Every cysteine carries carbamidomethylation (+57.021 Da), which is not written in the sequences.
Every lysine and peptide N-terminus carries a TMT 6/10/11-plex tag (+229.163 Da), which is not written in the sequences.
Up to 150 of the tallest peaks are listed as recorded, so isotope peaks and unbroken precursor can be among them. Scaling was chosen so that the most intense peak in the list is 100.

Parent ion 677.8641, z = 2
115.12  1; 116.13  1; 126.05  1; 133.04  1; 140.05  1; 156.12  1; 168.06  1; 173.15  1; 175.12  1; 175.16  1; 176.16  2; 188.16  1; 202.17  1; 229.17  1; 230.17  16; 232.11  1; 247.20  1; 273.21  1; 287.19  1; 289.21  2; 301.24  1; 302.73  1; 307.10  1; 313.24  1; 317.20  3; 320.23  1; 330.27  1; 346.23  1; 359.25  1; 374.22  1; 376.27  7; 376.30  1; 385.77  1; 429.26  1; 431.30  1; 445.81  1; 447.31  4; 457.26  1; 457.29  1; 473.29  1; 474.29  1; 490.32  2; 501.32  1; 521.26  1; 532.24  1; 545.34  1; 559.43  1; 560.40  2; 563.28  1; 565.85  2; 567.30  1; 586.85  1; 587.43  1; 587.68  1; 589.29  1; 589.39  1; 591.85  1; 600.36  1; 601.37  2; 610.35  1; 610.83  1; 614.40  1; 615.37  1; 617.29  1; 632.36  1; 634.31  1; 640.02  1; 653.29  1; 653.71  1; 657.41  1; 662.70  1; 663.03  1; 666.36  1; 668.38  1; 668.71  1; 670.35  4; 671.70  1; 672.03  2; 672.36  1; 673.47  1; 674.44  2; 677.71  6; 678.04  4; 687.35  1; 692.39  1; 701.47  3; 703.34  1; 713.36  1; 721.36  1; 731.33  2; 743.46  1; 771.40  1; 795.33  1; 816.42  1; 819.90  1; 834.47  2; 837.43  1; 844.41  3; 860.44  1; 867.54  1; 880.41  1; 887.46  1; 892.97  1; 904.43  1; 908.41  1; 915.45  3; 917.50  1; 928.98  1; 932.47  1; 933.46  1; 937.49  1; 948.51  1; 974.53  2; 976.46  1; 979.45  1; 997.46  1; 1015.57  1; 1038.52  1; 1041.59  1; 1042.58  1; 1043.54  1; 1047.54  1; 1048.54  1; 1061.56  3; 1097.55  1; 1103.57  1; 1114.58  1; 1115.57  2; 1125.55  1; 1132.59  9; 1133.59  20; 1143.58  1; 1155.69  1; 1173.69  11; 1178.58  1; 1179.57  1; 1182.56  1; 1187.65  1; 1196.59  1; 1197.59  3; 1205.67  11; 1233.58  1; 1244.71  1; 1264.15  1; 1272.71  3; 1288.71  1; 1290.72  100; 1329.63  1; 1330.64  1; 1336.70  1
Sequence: SGM(ox)CNLAK (prob. 90%)
Chemical formula: C50[13C]8H101N13[15N]2O17S2
Theoretical neutral mass: 1353.7150 Da
Matched intensity: 20%
Bond coverage: 7 of 7
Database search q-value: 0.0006
Protein: C-1-tetrahydrofolate synthase, cytoplasmic (NEMVEDRAFT_v1g158170, A7RG51)
Organism: Nematostella vectensis
Neutral mass: 1353.714 Da
What each peak is:
  133.04 immonium C(cam)
  230.17 intact tag
  289.21 a1
  317.20 b1
  346.23 a2
  359.25 y1-NH3
  374.22 b2
  376.27 y1
  447.31 y2
  457.26 b3-CH4SO
  521.26 b3
  560.40 y3
  617.29 b4-CH4SO
  657.41 y4-NH3
  674.44 y4
  731.33 b5-CH4SO
  795.33 b5
  834.47 y5
  844.41 b6-CH4SO
  880.41 a6
  908.41 b6
  915.45 b7-CH4SO
  917.50 y6-CH4SO
  974.53 y7-CH4SO
  979.45 b7
  1038.52 y7

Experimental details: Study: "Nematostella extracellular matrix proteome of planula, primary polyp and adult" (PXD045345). The analysed material came from Nematostella vectensis. Recorded for this sample: material: decellularized mesoglea (extracellular matrix). The protease here was trypsin. Instrument used: Q Exactive.